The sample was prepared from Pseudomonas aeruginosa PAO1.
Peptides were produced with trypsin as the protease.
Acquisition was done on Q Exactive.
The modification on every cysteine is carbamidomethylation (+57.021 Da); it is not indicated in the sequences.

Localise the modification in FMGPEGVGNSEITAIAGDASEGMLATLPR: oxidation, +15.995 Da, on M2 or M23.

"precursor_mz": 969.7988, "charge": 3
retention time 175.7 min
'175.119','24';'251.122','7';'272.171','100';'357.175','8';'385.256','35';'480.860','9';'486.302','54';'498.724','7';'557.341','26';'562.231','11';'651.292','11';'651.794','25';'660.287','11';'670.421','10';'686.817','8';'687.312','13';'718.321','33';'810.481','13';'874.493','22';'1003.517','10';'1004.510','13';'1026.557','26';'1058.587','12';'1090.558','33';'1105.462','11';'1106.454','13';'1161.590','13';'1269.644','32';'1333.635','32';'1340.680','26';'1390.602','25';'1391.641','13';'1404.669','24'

b7 at 718.321, y10 at 1090.558 and y13 at 1333.635 can be explained by M23 but not by M2. The peptide is FMGPEGVGNSEITAIAGDASEGM(+15.99)LATLPR, with the modification on M23.

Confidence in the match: firm, 99%
Assigned peaks: y1 at 175.12; a2 at 251.12; y2 at 272.17; int IAGD at 357.18; y3 at 385.26; y4 at 486.30; y5 at 557.34; b5 at 562.23; y6 at 670.42; b7 at 718.32; y8-CH4SO at 810.48; y9 at 1003.52; y10-CH4SO at 1026.56; y10 at 1090.56; b11 at 1105.46; y11 at 1161.59; y13-CH4SO at 1269.64; y13 at 1333.64; y14-CH4SO at 1340.68; y14 at 1404.67